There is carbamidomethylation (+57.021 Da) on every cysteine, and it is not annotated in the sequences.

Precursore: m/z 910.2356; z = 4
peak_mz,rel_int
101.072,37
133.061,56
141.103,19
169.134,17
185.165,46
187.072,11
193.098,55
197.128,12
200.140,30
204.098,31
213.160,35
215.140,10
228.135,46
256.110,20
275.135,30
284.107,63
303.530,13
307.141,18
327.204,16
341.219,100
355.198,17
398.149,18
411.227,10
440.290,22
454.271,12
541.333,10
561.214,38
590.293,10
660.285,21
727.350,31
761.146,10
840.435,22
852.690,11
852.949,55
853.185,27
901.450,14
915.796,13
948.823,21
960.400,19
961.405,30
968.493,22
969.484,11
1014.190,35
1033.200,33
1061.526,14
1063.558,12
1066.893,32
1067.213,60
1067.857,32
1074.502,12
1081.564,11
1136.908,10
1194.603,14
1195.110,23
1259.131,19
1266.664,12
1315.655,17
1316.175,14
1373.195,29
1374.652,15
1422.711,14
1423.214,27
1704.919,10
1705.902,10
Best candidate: IVQVTGPVVDIEFDNGHLPDILNAIQIHQTGER (0.99)
Precursor mass error: +6.4 ppm; Intensity explained: 48%; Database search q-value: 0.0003; Stretches of unproven order: I1-V2, P7-V8, F13-D14, N15-L18, P19-L22, N23-A24, Q29-R33
Interpreted peaks: [(101.072, "imm Q"), (185.165, "a(2)"), (213.160, "b(2)"), (327.204, "internal VQV"), (341.219, "b(3)"), (355.198, "internal VTGP"), (411.227, "internal PVVD"), (440.290, "b(4)"), (541.333, "b(5)"), (590.293, "y(5)"), (727.350, "y(6)"), (840.435, "y(7)"), (852.949, "y(15)++"), (915.796, "y(24)+++"), (948.823, "y(25)+++"), (968.493, "y(8)"), (1014.190, "y(27)+++"), (1033.200, "y(28)+++"), (1063.558, "y(19)++"), (1066.893, "y(29)+++"), (1081.564, "y(9)"), (1194.603, "y(21)++"), (1195.110, "y(21)++ isotope"), (1259.131, "y(22)++"), (1266.664, "y(11)"), (1315.655, "y(23)++"), (1373.195, "y(24)++"), (1422.711, "y(25)++"), (1423.214, "y(25)++ isotope"), (1704.919, "y(15)")]

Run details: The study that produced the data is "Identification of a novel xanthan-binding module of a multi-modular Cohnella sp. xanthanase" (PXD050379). Species sampled: Cohnella sp. Sample details: strain: 56 VKM B-36720; genome: JAZDQE000000000; material: culture supernatant (secretome); extract: in-gel tryptic digest. Proteins were subjected to digestion with trypsin. Setup: Q Exactive HF, HCD.